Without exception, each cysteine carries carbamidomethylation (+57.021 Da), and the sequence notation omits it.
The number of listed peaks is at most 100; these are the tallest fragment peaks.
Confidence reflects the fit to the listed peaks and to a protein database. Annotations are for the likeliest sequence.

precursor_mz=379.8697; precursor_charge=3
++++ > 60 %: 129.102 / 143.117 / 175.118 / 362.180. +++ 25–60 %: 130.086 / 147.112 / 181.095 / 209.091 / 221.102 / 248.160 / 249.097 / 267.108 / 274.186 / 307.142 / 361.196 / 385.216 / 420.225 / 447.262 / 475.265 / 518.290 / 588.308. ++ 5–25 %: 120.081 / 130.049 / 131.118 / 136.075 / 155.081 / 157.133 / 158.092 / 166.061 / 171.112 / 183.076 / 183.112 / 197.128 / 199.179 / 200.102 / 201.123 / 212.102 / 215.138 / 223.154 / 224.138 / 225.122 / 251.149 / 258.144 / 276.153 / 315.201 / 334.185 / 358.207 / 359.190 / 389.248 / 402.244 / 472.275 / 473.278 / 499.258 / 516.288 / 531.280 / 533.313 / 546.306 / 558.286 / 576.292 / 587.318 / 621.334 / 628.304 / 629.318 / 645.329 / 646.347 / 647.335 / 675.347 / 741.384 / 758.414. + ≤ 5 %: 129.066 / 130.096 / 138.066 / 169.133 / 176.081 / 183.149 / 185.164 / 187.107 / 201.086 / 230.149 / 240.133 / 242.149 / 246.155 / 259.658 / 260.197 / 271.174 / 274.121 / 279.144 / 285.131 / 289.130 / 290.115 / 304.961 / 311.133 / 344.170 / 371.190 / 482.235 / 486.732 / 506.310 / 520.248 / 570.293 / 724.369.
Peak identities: 175.118 (y1), 274.186 (y2), 402.244 (y3), 516.288 (y4), 645.329 (y5), 758.414 (y6), 158.092 (y1-17), 385.216 (y3-17), 499.258 (y4-17), 628.304 (y5-17), 741.384 (y6-17), 225.122 (b2-18), 362.180 (b3-18), 475.265 (b4-18), 215.138 (a2)
Top candidate: LEHLENQVR - very strong
Calculated monoisotopic mass: 1136.5938 Da; Precursor mass error: -5.7 ppm; Explained intensity: 25%; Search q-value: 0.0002; Protein: BRI3-binding protein (Bri3bp, Q8BXV2); Order not shown by the fragments: L1-H3

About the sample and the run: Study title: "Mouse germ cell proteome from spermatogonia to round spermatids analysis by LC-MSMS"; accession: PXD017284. Sample species: Mus musculus. The sample: material: male germ cells; fraction: fraction 1. The proteins underwent trypsin digestion. The instrument in this experiment was Q Exactive HF; ions were fragmented by HCD.